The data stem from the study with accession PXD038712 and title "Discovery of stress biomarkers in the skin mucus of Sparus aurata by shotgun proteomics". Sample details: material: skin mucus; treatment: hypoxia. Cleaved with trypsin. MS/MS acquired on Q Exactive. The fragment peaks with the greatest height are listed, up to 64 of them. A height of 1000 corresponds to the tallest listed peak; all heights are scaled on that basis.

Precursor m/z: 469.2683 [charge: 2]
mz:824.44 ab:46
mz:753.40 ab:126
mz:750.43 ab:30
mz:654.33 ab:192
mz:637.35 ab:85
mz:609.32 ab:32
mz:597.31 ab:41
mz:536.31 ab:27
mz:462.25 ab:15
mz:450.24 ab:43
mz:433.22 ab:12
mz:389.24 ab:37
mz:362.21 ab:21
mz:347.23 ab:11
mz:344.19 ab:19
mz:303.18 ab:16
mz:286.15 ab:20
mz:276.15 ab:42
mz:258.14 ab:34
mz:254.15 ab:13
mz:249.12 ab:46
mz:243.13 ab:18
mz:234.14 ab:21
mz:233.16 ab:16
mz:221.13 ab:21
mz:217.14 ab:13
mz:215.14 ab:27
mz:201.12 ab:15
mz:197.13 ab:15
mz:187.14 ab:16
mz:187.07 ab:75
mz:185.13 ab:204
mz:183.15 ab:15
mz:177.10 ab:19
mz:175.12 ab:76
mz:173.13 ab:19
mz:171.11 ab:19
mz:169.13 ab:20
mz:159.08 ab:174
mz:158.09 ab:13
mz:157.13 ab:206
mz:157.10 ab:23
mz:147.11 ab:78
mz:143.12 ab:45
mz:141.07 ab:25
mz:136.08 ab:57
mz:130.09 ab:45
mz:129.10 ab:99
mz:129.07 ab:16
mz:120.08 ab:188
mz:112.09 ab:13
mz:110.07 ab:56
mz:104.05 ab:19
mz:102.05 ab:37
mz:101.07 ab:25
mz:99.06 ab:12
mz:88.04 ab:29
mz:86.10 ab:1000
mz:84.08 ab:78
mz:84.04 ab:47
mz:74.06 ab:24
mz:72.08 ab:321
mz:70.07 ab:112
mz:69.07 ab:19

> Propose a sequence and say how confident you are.
LAVGFFQR
Estimated probability: 99%

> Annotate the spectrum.
mz,ion
72.08,V immonium
84.04,Q-NH3 immonium
86.10,L/I immonium
101.07,Q immonium
112.09,R-NH3 immonium
120.08,F immonium
129.10,internal VG-CO
143.12,internal AV-CO
157.10,internal VG
157.13,a2
158.09,y1-NH3
171.11,internal AV
175.12,y1
185.13,b2
286.15,y2-NH3
303.18,y2
433.22,y3-NH3
450.24,y3
597.31,y4
654.33,y5
753.40,y6
824.44,y7
Probably co-isolated: DAITFLEK [z=2] - y1 147.11, b2 187.07, y2 276.15, y3 389.24, y4 536.31, y5 637.35, y6 750.43